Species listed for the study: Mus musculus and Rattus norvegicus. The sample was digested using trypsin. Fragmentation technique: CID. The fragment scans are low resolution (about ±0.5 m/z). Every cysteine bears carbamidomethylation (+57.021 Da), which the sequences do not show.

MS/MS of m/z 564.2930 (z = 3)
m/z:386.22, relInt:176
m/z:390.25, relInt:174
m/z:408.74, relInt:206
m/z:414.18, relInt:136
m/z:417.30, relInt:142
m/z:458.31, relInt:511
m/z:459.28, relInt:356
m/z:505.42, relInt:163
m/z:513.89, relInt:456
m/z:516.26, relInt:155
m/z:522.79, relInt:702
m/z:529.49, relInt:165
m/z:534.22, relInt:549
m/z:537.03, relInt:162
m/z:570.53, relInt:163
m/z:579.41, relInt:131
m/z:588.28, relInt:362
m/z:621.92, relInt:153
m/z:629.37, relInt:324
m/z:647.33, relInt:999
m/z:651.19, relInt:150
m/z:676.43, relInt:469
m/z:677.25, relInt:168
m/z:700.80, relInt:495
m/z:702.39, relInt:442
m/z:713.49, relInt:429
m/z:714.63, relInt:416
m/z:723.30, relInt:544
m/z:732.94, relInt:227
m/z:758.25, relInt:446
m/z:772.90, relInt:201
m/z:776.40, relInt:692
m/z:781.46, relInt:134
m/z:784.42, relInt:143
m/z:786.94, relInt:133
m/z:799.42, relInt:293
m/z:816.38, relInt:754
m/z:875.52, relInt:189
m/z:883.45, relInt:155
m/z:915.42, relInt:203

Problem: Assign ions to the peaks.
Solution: 408.74 y7²⁺, 458.31 y8²⁺, 459.28 y4, 516.26 b5-H2O, 522.79 y9²⁺, 534.22 b5, 579.41 y10²⁺, 588.28 y5, 647.33 b6, 702.39 y6, 723.30 b13²⁺, 772.90 b14²⁺, 776.40 b7, 799.42 y7-NH3, 816.38 y7, 875.52 b8, 915.42 y8

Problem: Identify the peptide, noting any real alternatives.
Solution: {"TGDFLIEVNNENVVK": "99%"}

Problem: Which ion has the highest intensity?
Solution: m/z 647.33 is b6: the first 6 residues (TGDFLI), charge 1+.